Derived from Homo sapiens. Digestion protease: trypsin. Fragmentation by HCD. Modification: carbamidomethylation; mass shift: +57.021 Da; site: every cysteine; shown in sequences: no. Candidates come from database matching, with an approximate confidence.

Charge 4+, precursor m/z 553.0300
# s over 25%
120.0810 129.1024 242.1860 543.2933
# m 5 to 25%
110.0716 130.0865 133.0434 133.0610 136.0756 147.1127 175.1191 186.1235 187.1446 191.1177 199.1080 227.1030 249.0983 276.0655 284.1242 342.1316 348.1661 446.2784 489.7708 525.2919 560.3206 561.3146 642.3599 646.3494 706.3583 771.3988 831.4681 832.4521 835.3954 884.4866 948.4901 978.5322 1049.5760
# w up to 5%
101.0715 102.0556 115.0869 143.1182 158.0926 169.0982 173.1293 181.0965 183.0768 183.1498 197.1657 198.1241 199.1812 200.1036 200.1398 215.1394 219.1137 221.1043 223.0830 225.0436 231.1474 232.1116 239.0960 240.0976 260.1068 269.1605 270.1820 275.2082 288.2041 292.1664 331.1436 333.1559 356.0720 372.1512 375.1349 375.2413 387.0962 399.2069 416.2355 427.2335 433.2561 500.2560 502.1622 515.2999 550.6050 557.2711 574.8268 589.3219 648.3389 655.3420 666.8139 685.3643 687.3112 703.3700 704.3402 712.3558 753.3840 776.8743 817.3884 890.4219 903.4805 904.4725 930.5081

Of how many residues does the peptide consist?
20 residues in total.

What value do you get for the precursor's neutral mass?
By the relation M = (m/z − 1.00728) × 4, M is 2208.091 Da.

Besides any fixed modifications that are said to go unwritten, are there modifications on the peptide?
Nope.

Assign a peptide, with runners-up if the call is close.
KVFANPEDCVAFGKGENAKK
Probability: 99%

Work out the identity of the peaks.
imm(E)	102.0556
imm(F)	120.0810
y1-H2O	129.1024
y1-NH3	130.0865
imm(C(cam))	133.0434
y1	147.1127
y2	275.2082
int. CVA	331.1436
int. FAN	333.1559
int. PED	342.1316
int. GENA	372.1512
int. DCV	375.1349
b3	375.2413
y8++	416.2355
b4	446.2784
y9++	489.7708
int. PEDC	502.1622
y10++	525.2919
b5-NH3	543.2933
y15+++	550.6050
b5	560.3206
y11++	574.8268
y5	589.3219
y6	646.3494
y13++	712.3558
y14++	776.8743
y8	831.4681
y9	978.5322
y10	1049.5760

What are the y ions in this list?
y1, y2, y5, y6, y8, y9, y10, y11, y13, y14 and y15.

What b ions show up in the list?
b3, b4 and b5.

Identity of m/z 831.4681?
The peak at m/z 831.4681 is assigned to y8, which represents the last 8 residues (GKGENAKK), charge 1+.

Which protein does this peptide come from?
Microsomal glutathione S-transferase 1 (MGST1, P10620), residues 42 to 61.